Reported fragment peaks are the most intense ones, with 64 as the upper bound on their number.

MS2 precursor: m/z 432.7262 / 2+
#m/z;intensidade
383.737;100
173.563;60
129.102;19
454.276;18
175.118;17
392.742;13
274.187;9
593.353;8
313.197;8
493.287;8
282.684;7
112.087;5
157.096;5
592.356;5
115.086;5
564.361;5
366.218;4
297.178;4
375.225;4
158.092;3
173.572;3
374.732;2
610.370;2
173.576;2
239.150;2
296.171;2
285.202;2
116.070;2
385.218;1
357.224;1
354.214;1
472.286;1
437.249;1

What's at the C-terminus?
Arginine, written R.

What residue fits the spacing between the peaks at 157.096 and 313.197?
The two peaks differ by 156.101; this matches arginine (R), residue mass 156.101.

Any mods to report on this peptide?
Yes, list phosphorylation on T5.

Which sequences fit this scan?
GVRPT(ph)VR
Probability correct: 0.99

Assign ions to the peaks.
112.087 Imm-R-NH3
129.102 a2
157.096 b2
158.092 y1-NH3
175.118 y1
274.187 y2
285.202 a3
296.171 b3-NH3
313.197 b3
357.224 y3-H3PO4
383.737 precursor-H3PO4(2+)
454.276 y4-H3PO4
493.287 b5-H3PO4
592.356 b6-H3PO4
610.370 y5-H3PO4

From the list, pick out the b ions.
b2 and b3.